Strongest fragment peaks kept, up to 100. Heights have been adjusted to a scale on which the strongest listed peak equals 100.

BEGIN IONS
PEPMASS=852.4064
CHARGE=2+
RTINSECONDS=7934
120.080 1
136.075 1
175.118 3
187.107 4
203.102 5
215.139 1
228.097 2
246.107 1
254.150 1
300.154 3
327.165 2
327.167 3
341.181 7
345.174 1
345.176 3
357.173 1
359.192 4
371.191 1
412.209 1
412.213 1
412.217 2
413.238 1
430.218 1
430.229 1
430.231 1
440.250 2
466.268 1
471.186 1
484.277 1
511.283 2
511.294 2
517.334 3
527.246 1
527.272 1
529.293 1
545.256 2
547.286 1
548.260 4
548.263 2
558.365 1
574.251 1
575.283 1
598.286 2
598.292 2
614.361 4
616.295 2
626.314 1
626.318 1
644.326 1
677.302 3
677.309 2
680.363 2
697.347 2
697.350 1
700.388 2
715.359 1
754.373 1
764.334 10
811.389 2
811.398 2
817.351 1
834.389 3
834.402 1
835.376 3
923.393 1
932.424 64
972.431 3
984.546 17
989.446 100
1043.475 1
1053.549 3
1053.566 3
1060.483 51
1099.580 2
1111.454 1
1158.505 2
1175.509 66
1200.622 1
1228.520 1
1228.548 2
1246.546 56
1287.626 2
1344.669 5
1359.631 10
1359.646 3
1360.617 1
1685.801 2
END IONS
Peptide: VSGTLADAGPASENQMR
Match confidence: almost certain, 99%
Other possibilities: none
Mods: none | Precursor mass error: +2.2 ppm | Matched intensity: 76% | Observed mass: 1702.798 Da | Order taken from the database: V1-S2, G3-T4, N14-M16
Annotation:
989.446 → y9
1175.509 → y11
932.424 → y8
1246.546 → y12
1060.483 → y10
1359.631 → y13
764.334 → y6
359.192 → int. SGTL
548.260 → y4
187.107 → b2
835.376 → y7
677.302 → y5
300.154 → int. LAD
327.167 → b4-H2O
175.118 → y1
345.176 → b4
511.283 → b6-H2O
228.097 → int. SGT-H2O
440.250 → b5-H2O
246.107 → int. SGT
626.314 → b7-H2O
371.191 → int. LADA
754.373 → b9-H2O
644.326 → b7
215.139 → int. TL
529.293 → b6
715.359 → b8
697.350 → b8-H2O

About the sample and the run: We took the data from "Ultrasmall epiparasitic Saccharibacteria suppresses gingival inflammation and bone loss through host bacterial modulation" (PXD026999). The sample was sourced from Schaalia odontolytica. The digest was prepared with trypsin. The mass spectrometer was Orbitrap Fusion.